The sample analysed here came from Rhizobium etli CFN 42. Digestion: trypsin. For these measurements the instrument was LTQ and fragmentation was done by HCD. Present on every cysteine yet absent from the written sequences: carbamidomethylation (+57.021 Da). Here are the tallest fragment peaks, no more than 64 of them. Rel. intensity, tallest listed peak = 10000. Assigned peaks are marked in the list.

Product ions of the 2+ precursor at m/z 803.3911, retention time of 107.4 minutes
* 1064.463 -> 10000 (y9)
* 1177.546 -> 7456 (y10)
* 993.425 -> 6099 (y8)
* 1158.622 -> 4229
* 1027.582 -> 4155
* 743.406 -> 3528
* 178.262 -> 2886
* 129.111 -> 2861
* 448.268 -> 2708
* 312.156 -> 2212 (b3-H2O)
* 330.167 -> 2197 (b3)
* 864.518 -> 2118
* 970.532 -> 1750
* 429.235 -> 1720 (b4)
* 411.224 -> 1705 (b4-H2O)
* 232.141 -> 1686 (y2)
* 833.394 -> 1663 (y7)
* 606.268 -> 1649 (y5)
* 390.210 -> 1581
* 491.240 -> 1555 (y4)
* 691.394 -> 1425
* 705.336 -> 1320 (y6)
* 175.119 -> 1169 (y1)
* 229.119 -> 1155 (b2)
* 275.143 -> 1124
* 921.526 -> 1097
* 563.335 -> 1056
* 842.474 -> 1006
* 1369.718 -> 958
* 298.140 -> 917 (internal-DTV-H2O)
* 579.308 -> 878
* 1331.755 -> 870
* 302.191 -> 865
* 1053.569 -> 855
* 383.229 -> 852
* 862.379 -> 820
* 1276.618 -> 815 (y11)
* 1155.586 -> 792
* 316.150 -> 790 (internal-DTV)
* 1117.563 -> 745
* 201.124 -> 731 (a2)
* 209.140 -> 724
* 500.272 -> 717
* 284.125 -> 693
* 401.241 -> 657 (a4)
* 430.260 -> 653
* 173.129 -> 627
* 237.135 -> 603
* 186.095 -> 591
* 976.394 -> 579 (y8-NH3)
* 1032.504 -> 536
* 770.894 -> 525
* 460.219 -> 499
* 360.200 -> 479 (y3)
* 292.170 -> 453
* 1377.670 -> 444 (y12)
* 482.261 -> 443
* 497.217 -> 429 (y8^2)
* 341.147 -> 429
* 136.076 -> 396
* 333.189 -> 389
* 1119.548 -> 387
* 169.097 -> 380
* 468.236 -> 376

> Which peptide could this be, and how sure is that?
IDTVLACQVDMQGR
Chance of being right: 99%